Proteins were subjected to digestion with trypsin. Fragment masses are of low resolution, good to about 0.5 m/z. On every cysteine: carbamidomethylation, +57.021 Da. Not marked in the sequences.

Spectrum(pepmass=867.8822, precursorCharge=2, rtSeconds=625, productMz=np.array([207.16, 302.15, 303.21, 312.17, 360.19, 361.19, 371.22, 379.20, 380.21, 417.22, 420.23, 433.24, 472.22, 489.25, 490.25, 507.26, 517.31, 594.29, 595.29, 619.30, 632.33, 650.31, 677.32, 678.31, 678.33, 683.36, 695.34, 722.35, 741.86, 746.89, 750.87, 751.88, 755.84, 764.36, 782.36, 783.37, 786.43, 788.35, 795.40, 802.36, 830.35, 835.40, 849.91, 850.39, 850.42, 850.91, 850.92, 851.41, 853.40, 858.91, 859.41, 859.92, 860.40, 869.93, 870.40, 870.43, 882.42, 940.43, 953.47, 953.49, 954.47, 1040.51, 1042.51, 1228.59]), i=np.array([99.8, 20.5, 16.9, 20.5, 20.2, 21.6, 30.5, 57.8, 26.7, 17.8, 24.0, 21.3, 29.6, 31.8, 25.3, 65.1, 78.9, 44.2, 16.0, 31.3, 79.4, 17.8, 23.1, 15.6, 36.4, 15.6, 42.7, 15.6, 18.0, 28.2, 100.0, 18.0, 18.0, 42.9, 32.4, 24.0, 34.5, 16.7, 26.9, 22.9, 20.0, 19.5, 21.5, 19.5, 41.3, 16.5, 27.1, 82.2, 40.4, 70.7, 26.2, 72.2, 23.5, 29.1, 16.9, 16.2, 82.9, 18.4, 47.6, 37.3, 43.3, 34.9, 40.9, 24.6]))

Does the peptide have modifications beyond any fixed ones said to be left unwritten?
None to report.

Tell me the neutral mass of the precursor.
1733.750 Da, calculated as (m/z − 1.00728) × 2.

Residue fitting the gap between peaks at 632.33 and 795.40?
The distance between the peaks is 163.07, which fits the residue mass of tyrosine (Y), 163.06.

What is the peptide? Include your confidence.
SFGSQSTSASYDDVQR, probability 0.99

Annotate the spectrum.
303.21 y2, 517.31 y4, 632.33 y5, 795.40 y6, 882.42 y7, 953.47 y8, 1040.51 y9, 1228.59 y11, 722.35 y13++, 750.87 y14++, 379.20 b4, 507.26 b5, 594.29 b6, 695.34 b7, 782.36 b8, 853.40 b9, 940.43 b10, 361.19 b4-H2O, 489.25 b5-H2O, 677.32 b7-H2O, 678.33 b7-NH3, 764.36 b8-H2O, 835.40 b9-H2O, 207.16 a2, 858.91 precursor-H2O++, 595.29 b6 M+1

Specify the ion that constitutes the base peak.
At m/z 750.87: y14++, corresponding to the last 14 residues (GSQSTSASYDDVQR), charge 2+.